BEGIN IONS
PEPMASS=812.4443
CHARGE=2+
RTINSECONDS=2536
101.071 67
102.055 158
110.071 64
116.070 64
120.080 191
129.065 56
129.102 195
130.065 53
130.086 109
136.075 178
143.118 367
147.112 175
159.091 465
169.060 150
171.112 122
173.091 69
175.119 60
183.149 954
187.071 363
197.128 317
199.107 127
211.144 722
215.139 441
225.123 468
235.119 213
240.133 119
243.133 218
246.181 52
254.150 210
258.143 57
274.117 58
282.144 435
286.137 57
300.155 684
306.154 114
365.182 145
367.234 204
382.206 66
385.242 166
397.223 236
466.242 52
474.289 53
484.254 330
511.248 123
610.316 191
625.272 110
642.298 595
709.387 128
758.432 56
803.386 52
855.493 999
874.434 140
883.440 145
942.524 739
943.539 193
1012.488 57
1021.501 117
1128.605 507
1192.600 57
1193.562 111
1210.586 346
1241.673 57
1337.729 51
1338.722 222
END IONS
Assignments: 147.112 y1, 246.181 y2, 474.289 y4, 758.432 y7, 855.493 y8, 942.524 y9, 1128.605 y10, 1241.673 y11, 1338.722 y12, 187.071 b2, 286.137 b3, 129.102 y1-H2O, 130.086 y1-NH3, 169.060 b2-H2O, 365.182 b4-H2O, 102.055 a1, 258.143 a3, 254.150 internal GVP, 367.234 internal GVPL, 382.206 internal PGVQ, 397.223 internal PLW, 484.254 internal PLWS, 511.248 internal PGVQE, 610.316 internal PGVQEV, 101.071 Imm-Q, 159.091 Imm-W
Assignment: EGVPLWSPGVQEVVK
Match confidence: very high
Modifications: none; Molecular formula: C75H118N18O22; Calculated monoisotopic mass: 1622.8668 Da; Precursor mass error: +4.5 ppm; Share of listed intensity explained: 42%; Backbone bonds with an ion: 10 of 14

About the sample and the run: Sample organism: Prorocentrum donghaiense. The peptides result from digestion with trypsin. Tandem mass spectra were obtained on Q Exactive HF by means of HCD fragmentation.